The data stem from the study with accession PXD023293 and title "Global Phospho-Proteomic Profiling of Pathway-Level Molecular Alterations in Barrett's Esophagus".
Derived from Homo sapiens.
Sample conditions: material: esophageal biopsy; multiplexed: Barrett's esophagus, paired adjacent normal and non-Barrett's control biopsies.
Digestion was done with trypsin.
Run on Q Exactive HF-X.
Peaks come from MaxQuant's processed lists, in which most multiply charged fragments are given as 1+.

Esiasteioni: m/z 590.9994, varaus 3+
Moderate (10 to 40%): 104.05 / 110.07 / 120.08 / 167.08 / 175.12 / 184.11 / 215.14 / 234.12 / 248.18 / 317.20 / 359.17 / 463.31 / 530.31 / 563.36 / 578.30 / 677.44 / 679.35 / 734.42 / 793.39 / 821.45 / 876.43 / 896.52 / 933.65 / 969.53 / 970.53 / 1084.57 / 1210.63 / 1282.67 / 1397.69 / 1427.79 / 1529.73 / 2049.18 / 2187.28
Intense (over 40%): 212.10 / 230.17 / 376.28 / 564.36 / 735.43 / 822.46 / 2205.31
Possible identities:
1) [TMT6plex]-SSSSTNTSLLTSK[TMT6plex] | confident, 99%
Molecular formula: C68[13C]8H133N17[15N]2O28; Calculated mass: 1769.9777 Da; Mass error: -0.7 ppm; Backbone bonds with an ion: 8 of 12; Source protein: CDKN2A-interacting protein (CDKN2AIP, Q9NXV6)
Fragment ions: 230.17 = cleaved tag, 317.20 = b1, 376.28 = y1, 463.31 = y2, 564.36 = y3, 578.30 = b4, 677.44 = y4, 679.35 = b5, 793.39 = b6, 876.43 = b7-H2O